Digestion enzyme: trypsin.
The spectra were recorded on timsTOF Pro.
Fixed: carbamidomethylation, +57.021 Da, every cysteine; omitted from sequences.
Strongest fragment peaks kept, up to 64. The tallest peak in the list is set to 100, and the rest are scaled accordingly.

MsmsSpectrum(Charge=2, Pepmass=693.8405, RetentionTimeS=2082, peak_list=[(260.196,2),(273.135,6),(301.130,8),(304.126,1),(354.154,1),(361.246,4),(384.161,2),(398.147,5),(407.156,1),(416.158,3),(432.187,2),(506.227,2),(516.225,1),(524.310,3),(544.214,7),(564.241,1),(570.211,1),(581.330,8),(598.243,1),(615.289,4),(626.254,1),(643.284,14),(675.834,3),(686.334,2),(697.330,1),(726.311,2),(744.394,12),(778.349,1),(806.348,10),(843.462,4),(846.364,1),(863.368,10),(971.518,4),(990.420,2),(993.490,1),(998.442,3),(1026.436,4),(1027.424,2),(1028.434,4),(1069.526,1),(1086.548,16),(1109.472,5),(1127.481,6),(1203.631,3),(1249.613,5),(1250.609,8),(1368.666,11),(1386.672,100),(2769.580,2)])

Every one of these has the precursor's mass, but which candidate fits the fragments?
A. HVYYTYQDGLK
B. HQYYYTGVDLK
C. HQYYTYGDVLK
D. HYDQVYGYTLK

D fits best.

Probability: 99%
What each peak is: y2 260.196; a2 273.135; b2 301.130; y3 361.246; b3-H2O 398.147; internal-YDQ 407.156; b3 416.158; b7 2+ 432.187; internal-YDQV 506.227; y4 524.310; b4 544.214; b9 2+ 564.241; y5 581.330; a5 615.289; b5-NH3 626.254; b5 643.284; y6 744.394; a6 778.349; b6 806.348; y7 843.462; b7 863.368; y8 971.518; a8 998.442; b8 1026.436; y9-NH3 1069.526; y9 1086.548; b9-H2O 1109.472; b9 1127.481; y10 1249.613; y10 isotope 1250.609; parent 1386.672